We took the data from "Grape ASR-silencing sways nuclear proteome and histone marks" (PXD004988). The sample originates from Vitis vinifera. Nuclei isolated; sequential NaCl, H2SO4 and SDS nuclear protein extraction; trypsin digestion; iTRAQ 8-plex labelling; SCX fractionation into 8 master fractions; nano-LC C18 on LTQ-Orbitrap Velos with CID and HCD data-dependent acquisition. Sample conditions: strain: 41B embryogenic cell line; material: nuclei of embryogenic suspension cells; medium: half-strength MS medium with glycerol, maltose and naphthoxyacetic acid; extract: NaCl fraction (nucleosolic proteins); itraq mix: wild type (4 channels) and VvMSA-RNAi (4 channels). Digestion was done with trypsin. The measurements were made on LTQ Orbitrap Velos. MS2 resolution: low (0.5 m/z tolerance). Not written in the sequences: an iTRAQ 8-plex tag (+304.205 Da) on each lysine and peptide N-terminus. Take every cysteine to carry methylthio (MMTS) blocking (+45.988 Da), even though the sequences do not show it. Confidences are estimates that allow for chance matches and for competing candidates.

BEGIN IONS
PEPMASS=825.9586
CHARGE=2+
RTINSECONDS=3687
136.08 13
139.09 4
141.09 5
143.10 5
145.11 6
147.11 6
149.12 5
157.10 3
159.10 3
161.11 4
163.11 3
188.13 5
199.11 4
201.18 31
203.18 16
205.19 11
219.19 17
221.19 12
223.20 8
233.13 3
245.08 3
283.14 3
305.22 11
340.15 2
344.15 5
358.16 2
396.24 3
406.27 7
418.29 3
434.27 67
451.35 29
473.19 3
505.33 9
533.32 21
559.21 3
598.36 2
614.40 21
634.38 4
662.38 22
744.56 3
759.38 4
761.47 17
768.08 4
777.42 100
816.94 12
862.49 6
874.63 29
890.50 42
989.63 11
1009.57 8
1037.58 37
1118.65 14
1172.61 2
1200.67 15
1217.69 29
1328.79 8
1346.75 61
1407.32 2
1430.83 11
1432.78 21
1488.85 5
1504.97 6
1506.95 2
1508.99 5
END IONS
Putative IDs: {"EVEDLFYK": "very high, 99%"}
Modified residues: only the fixed ones; Error: -6.0 ppm; Bonds covered: 7 of 7; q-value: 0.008; Measured neutral mass: 1649.903 Da
Peak identities: {"imm. Y": 136.08, "a(1)": 406.27, "b(1)": 434.27, "y(1)": 451.35, "a(2)": 505.33, "b(2)": 533.32, "y(2)": 614.40, "a(3)": 634.38, "b(3)": 662.38, "y(3)-17": 744.56, "b(4)-18": 759.38, "y(3)": 761.47, "b(4)": 777.42, "parent-18^2": 816.94, "a(5)": 862.49, "y(4)": 874.63, "b(5)": 890.50, "y(5)": 989.63, "a(6)": 1009.57, "b(6)": 1037.58, "y(6)": 1118.65, "a(7)": 1172.61, "b(7)": 1200.67, "y(7)": 1217.69}